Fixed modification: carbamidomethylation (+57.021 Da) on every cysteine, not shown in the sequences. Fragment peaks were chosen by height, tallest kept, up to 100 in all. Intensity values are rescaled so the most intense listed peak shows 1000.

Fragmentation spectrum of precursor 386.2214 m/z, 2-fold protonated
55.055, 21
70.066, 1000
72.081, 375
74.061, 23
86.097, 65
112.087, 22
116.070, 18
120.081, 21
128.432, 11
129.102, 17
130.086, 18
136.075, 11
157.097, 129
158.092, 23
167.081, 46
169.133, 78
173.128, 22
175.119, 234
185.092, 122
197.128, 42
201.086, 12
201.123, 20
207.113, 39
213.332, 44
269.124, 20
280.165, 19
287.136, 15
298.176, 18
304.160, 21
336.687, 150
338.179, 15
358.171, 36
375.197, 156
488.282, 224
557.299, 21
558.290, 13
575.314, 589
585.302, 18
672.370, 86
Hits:
1) VPSLAER 0.99
Modifications: none; Share of listed intensity explained: 93%; Backbone bonds with an ion: 6 of 6; Observed mass: 770.428 Da
Annotation: 70.066 [immonium P], 72.081 [immonium V], 86.097 [immonium L/I], 112.087 [immonium R-NH3], 157.097 [internal PS-CO], 158.092 [y1-NH3], 167.081 [internal PS-H2O], 169.133 [a2], 173.128 [internal SL-CO], 175.119 [y1], 185.092 [internal PS], 197.128 [b2], 201.086 [internal AE], 201.123 [internal SL], 280.165 [internal PSL-H2O], 287.136 [y2-NH3], 298.176 [internal PSL], 304.160 [y2], 336.687 [y6++], 358.171 [y3-NH3], 375.197 [y3], 488.282 [y4], 557.299 [y5-H2O], 558.290 [y5-NH3], 575.314 [y5], 672.370 [y6]

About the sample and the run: Species sampled: Hyphomicrobium sp. MC8b. Sample details: strain: MC8b; material: cells; medium: mineral minimal medium; time: exponential phase; genome: PRJEB40967. Proteins were proteolysed with trypsin. Measured on Q Exactive HF.